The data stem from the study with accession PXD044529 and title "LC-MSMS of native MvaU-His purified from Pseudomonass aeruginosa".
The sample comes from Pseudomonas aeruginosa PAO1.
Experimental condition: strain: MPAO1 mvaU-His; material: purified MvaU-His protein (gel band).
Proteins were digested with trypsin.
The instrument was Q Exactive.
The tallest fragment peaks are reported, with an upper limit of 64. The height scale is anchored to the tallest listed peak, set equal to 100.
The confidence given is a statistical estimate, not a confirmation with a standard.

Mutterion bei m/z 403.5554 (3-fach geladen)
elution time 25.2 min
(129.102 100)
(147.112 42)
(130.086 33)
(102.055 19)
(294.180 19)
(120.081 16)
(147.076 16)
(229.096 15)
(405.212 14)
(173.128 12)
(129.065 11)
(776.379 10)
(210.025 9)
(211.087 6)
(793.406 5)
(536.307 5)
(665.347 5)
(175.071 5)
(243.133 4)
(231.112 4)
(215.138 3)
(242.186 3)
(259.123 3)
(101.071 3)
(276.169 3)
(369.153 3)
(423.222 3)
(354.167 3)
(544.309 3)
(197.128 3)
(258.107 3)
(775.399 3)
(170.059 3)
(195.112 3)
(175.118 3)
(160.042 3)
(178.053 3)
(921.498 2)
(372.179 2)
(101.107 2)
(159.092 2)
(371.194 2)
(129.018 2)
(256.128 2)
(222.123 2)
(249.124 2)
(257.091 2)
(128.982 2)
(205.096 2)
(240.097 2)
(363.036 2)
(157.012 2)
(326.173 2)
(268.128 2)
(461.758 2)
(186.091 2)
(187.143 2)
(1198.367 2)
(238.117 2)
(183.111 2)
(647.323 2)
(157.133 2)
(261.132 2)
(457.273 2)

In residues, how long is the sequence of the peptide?
10 residues long.

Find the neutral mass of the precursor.
1207.644 Da, found by subtracting 1.00728 from the m/z and multiplying the difference by 3.

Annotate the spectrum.
immonium Q: 101.071
immonium K: 101.107
immonium E: 102.055
immonium F: 120.081
y1-H2O: 129.102
y1-NH3: 130.086
a2: 147.076
y1: 147.112
b2: 175.071
y2-H2O: 276.169
y2: 294.180
internal QEL: 371.194
y3-H2O: 405.212
y3: 423.222
internal SLKQ: 457.273
y4: 536.307
b5: 544.309
y5: 665.347
y6-H2O: 775.399
y6-NH3: 776.379
y6: 793.406
y7: 921.498

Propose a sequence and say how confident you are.
* SSLKQELEFK - 99%

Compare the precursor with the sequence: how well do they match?
theoretical_mz=403.5556; error=-0.4 ppm.

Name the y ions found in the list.
y1, y2, y3, y4, y5, y6 and y7.

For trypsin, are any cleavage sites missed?
1, namely after K4.